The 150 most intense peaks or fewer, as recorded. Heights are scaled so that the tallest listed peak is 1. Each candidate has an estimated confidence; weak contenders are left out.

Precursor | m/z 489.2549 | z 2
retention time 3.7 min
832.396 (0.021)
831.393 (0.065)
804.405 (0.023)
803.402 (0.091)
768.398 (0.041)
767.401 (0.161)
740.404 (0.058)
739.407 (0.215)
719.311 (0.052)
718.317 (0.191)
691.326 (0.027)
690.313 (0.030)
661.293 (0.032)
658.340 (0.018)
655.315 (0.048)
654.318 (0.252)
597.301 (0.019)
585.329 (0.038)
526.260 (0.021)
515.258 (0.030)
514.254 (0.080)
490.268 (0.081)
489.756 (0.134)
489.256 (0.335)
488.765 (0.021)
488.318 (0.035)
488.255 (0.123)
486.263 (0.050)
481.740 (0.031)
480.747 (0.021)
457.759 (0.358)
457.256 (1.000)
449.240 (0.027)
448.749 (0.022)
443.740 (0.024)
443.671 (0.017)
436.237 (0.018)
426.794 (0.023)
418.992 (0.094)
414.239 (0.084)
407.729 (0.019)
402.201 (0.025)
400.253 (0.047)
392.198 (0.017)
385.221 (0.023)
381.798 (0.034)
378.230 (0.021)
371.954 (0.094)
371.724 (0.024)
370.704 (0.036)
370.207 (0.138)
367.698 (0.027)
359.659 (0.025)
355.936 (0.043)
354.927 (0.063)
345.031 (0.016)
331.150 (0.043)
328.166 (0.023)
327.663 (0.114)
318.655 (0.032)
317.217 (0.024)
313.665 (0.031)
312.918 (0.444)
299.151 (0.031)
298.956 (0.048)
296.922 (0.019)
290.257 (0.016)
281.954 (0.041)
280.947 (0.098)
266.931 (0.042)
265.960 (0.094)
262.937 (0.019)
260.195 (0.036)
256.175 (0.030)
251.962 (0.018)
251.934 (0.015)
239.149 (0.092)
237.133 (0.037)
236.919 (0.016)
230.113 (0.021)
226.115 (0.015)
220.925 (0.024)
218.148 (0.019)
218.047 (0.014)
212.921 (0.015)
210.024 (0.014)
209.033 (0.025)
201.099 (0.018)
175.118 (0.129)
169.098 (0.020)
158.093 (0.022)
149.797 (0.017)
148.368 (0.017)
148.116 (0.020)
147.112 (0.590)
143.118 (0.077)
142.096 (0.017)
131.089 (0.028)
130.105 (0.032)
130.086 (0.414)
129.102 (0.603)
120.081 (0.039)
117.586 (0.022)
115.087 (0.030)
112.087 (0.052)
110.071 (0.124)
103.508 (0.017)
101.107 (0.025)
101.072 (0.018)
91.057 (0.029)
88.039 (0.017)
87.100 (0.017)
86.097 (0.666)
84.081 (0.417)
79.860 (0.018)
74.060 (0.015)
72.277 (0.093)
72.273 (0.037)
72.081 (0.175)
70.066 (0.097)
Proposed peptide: VREEM(ox)GIK
Certainty: secure, 99%
Formula: C40H72N12O14S; Theoretical neutral mass: 976.5012 Da; Error: -6.0 ppm; Explained intensity: 62%; Cleavages seen: 6 of 7; Protein: 2-oxoglutarate:ferredoxin oxidoreductase delta subunit (forD, A0A0K2G932); Species: Nitrospira moscoviensis; Measured neutral mass: 976.495 Da
Interpreted peaks: [(72.08, "imm V"), (84.08, "imm K-NH3"), (86.10, "imm L/I"), (87.10, "imm L/I isotope"), (101.11, "imm K"), (112.09, "imm R-NH3"), (129.10, "y1-H2O"), (130.09, "y1-NH3"), (130.11, "y1-H2O isotope"), (131.09, "y1-NH3 isotope"), (147.11, "y1"), (148.12, "y1 isotope"), (239.15, "b2-NH3"), (256.18, "b2"), (260.20, "y2"), (317.22, "y3"), (331.15, "b5 2+"), (359.66, "b6 2+"), (385.22, "b3"), (400.25, "y4-CH4SO"), (457.26, "prec-CH4SO 2+"), (457.76, "prec-CH4SO 2+ isotope"), (480.75, "prec-NH3 2+"), (486.26, "a4"), (489.26, "prec 2+"), (489.76, "prec 2+ isotope"), (514.25, "b4"), (515.26, "b4 isotope"), (654.32, "b6-CH4SO"), (658.34, "y6-CH4SO"), (661.29, "b5"), (718.32, "b6"), (767.40, "b7-CH4SO"), (768.40, "b7-CH4SO isotope"), (803.40, "a7"), (804.41, "a7 isotope"), (831.39, "b7"), (832.40, "b7 isotope")]

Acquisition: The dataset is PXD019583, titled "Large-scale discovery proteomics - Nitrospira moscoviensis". The sample material stems from Nitrospira moscoviensis. The sample: run type: fraction series; strain: M-1; genome: NZ_CP011801.1; material: cells; medium: NOB mineral salts medium with nitrite; setting: membrane bioreactor, steady state; extract: soluble protein fraction, high pH reversed-phase fractionated; fraction: high pH fraction 2. The sample was digested using trypsin. Recorded on Q Exactive.